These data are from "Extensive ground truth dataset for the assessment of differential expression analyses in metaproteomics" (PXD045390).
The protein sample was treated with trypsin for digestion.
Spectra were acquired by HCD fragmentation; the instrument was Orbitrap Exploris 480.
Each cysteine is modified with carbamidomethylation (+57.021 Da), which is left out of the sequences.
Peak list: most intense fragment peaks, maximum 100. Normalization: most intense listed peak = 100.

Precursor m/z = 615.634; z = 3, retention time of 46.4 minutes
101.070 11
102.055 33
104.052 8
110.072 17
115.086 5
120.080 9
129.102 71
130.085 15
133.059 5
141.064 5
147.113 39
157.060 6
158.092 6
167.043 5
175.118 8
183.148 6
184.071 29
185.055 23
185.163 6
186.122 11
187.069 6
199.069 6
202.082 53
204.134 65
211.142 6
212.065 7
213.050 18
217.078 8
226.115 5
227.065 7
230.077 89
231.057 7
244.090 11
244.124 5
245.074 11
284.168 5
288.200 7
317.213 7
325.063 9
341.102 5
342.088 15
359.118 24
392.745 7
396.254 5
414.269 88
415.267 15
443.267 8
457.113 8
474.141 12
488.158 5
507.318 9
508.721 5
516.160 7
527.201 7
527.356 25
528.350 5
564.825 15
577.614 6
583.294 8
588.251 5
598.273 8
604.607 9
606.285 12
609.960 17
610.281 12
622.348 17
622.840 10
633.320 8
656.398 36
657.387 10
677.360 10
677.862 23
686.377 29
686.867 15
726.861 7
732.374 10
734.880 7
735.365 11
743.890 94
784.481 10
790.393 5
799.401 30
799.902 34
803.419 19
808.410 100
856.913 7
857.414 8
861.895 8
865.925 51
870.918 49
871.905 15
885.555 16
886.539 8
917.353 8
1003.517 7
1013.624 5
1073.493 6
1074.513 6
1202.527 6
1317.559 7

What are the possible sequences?
NDEDQDDKTKELPLGK
Reliability: near certain, 99%

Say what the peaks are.
101.070 Imm-Q | 102.055 Imm-E | 129.102 y1-H2O | 130.085 y1-NH3 | 147.113 y1 | 183.148 internal LP-CO | 186.122 y2-H2O | 202.082 a2 | 204.134 y2 | 211.142 internal LP | 212.065 b2-H2O | 213.050 b2-NH3 | 227.065 internal DE-H2O | 230.077 b2 | 244.090 internal DQ | 245.074 internal DE | 317.213 y3 | 341.102 b3-H2O | 342.088 b3-NH3 | 359.118 b3 | 392.745 y7 2+ | 414.269 y4 | 443.267 y8 2+ | 457.113 b4-NH3 | 474.141 b4 | 488.158 internal DEDQ | 507.318 y9 2+ | 527.356 y5 | 564.825 y10 2+ | 577.614 y15 3+ | 609.960 prec-NH3 3+ | 622.348 y11 2+ | 656.398 y6 | 677.360 y12-H2O 2+ | 677.862 y12-NH3 2+ | 686.377 y12 2+ | 734.880 y13-H2O 2+ | 735.365 y13-NH3 2+ | 743.890 y13 2+ | 784.481 y7 | 799.401 y14-H2O 2+ | 799.902 y14-NH3 2+ | 808.410 y14 2+ | 856.913 y15-H2O 2+ | 857.414 y15-NH3 2+ | 865.925 y15 2+ | 885.555 y8 | 1013.624 y9